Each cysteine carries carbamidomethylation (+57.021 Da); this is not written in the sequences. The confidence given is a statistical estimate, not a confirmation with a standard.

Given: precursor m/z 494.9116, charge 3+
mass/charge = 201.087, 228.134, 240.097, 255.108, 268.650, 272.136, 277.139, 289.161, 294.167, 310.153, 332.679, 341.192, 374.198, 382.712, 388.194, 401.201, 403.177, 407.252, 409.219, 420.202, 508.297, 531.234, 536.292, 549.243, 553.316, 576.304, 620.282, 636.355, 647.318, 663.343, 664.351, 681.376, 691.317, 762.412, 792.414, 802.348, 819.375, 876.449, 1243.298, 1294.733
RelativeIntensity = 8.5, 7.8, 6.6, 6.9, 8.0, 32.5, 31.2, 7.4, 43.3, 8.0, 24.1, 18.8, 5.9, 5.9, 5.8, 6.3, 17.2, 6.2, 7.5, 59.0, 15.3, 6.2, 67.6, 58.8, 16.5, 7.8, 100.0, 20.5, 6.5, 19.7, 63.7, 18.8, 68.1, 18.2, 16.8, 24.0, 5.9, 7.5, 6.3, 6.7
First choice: HRLEQQAAEMNR (confidence 99%)
Matched intensity: 80% | Bond coverage: 9 of 11 | Organism: Leishmania mexicana | Precursor neutral mass: 1481.713 Da | Order not fixed by the main ion series: H1-R2, N11-R12
Peak annotations: 289.161 (y2), 420.202 (y3), 549.243 (y4), 620.282 (y5), 691.317 (y6), 819.375 (y7), 294.167 (b2), 407.252 (b3), 536.292 (b4), 268.650 (b4^2+), 664.351 (b5), 332.679 (b5^2+), 792.414 (b6), 272.136 (y2-17), 403.177 (y3-17), 531.234 (y4-18), 802.348 (y7-17), 277.139 (b2-17), 647.318 (b5-17), 388.194 (b6-17^2+), 508.297 (a4), 636.355 (a5), 201.087 (int. AE)

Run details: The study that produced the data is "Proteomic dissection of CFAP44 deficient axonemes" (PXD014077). The sample comes from Leishmania mexicana MHOM/GT/2001/U1103. Conditions of this sample: strain: MHOM/GT/2001/U1103 Cas9 T7; material: flagellar skeletons (axonemes) of promastigotes; genotype: parental (Cas9 T7); extract: detergent- and salt-insoluble flagellar skeleton fraction. Protein cleavage by trypsin. Acquired on Q Exactive with HCD.